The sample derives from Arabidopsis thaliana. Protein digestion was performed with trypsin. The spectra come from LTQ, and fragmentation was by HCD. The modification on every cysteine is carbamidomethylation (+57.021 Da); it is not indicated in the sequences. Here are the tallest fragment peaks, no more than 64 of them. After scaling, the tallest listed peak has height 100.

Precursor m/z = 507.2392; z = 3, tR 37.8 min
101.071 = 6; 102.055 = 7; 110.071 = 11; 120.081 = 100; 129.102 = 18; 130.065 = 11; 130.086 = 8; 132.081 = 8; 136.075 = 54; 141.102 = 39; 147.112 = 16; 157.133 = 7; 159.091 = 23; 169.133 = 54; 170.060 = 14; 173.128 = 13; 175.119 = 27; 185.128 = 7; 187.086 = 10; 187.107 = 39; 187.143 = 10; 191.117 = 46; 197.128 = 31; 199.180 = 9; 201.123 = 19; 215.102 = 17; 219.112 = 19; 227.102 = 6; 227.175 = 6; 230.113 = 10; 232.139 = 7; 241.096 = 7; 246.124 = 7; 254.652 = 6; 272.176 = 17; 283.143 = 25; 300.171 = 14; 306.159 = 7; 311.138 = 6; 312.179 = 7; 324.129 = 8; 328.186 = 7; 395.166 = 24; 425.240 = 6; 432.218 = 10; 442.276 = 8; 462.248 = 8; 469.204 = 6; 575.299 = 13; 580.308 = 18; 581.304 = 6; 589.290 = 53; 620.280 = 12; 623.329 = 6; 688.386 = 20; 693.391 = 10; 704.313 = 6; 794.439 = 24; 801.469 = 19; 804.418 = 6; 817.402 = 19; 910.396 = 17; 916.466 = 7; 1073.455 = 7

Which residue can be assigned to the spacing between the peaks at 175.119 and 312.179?
The distance between the peaks is 137.060, which fits the residue mass of histidine (H), 137.059.

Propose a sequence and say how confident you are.
IWFYGDDDPVHR, highly likely, 95%

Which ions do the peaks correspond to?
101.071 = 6 [none]; 102.055 = 7 [none]; 110.071 = 11 [Imm-H]; 120.081 = 100 [Imm-F]; 129.102 = 18 [none]; 130.065 = 11 [none]; 130.086 = 8 [none]; 132.081 = 8 [none]; 136.075 = 54 [Imm-Y]; 141.102 = 39 [none]; 147.112 = 16 [none]; 157.133 = 7 [none]; 159.091 = 23 [Imm-W]; 169.133 = 54 [none]; 170.060 = 14 [none]; 173.128 = 13 [none]; 175.119 = 27 [y1]; 185.128 = 7 [none]; 187.086 = 10 [none]; 187.107 = 39 [none]; 187.143 = 10 [none]; 191.117 = 46 [none]; 197.128 = 31 [none]; 199.180 = 9 [none]; 201.123 = 19 [none]; 215.102 = 17 [none]; 219.112 = 19 [none]; 227.102 = 6 [none]; 227.175 = 6 [none]; 230.113 = 10 [none]; 232.139 = 7 [none]; 241.096 = 7 [none]; 246.124 = 7 [none]; 254.652 = 6 [y4^2]; 272.176 = 17 [a2]; 283.143 = 25 [none]; 300.171 = 14 [b2]; 306.159 = 7 [none]; 311.138 = 6 [none]; 312.179 = 7 [y2]; 324.129 = 8 [none]; 328.186 = 7 [none]; 395.166 = 24 [none]; 425.240 = 6 [none]; 432.218 = 10 [none]; 442.276 = 8 [none]; 462.248 = 8 [none]; 469.204 = 6 [none]; 575.299 = 13 [none]; 580.308 = 18 [none]; 581.304 = 6 [none]; 589.290 = 53 [none]; 620.280 = 12 [none]; 623.329 = 6 [y5]; 688.386 = 20 [none]; 693.391 = 10 [none]; 704.313 = 6 [none]; 794.439 = 24 [none]; 801.469 = 19 [none]; 804.418 = 6 [none]; 817.402 = 19 [none]; 910.396 = 17 [y8]; 916.466 = 7 [none]; 1073.455 = 7 [y9]